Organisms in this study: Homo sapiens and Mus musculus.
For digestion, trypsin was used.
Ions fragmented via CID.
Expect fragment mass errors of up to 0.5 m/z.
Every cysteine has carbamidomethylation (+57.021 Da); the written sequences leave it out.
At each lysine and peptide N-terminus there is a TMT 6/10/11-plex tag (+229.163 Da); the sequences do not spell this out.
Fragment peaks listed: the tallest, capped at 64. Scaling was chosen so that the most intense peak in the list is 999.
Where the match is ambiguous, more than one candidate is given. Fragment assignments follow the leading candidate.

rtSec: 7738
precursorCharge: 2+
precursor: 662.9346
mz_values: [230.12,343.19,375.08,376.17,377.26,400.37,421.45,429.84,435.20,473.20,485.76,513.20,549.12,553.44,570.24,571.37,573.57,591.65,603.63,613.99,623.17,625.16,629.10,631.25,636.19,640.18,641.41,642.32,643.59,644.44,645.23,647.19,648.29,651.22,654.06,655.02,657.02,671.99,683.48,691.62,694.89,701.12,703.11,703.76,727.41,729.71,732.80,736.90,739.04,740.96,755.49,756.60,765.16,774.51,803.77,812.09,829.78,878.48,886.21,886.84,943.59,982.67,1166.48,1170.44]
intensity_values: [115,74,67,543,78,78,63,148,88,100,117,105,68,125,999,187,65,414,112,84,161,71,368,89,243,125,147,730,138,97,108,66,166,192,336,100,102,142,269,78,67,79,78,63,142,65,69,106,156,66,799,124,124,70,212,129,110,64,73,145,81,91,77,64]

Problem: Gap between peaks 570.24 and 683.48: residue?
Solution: The match is leucine or isoleucine (L/I): gap 113.24, residue mass 113.08.

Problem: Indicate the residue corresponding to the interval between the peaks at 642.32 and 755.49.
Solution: Gap 113.17: leucine or isoleucine (L/I), residue mass 113.08.

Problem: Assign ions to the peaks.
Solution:
| m/z | ion |
|---|---|
| 343.19 | b1 |
| 376.17 | y1 |
| 377.26 | y1 M+1 |
| 400.37 | b2 |
| 473.20 | y2 |
| 513.20 | b3 |
| 570.24 | y3 |
| 571.37 | y3 M+1 |
| 642.32 | b4 |
| 654.06 | parent-H2O(2+) |
| 683.48 | y4 |
| 755.49 | b5 |
| 756.60 | b5 M+1 |
| 982.67 | y7 |

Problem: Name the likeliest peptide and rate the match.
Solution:
1. LGLEIPPK | 99%

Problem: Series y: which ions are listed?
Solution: y1, y2, y3, y4 and y7.

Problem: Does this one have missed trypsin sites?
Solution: No.